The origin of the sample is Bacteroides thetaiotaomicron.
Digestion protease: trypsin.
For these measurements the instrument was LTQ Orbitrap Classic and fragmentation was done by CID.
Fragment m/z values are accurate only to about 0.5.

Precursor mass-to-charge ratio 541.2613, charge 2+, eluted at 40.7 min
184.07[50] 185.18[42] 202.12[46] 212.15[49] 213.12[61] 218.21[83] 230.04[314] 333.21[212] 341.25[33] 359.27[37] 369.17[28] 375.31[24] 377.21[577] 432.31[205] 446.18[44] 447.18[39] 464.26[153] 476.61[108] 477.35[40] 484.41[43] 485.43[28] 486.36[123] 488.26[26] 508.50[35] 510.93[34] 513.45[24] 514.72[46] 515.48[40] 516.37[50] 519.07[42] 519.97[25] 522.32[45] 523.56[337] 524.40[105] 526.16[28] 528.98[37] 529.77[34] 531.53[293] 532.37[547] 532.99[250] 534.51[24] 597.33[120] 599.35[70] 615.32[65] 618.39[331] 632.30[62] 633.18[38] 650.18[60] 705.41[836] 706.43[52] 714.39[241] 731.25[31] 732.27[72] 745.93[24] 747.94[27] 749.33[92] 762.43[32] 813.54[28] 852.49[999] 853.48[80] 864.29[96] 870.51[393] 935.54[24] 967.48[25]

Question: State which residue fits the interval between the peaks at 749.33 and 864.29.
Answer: A gap of 114.96 fits aspartate (D), residue mass 115.03.

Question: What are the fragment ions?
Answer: y2+ +AK = 218.21, y3+ +D = 333.21, y4+ +V = 432.31, y6+ +SV = 618.39, y7+ +S = 705.41, y8+ +F = 852.49, y9+ +D = 967.48, b2+ +ND = 230.04, b3+ +F = 377.21, b4+ +S = 464.26, b7+ +SVV = 749.33, b8+ +D = 864.29, b9+ +A = 935.54, b2-H2O+ = 212.15, b2-NH3+ = 213.12, b3-H2O+ = 359.27, b4-H2O+ = 446.18, b6-H2O+ = 632.30, b7-NH3+ = 732.27, a2+ = 202.12, precursor-H2O++ = 532.37, y7+ iso1 = 706.43, y8+ iso1 = 853.48

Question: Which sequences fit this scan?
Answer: NDFSSVVDAK, probability 0.99

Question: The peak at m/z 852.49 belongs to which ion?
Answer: m/z 852.49 corresponds to y8+, i.e. the last 8 residues (FSSVVDAK), charge 1+.

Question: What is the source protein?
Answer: DUF4738 domain-containing protein (KQP59_15915, A0A9P4E9V3), residues 109 to 118 (not unique: other genes encoding it, 5).

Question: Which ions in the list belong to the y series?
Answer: y2, y3, y4, y6, y7, y8 and y9.

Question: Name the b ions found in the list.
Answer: b2, b3, b4, b7, b8 and b9.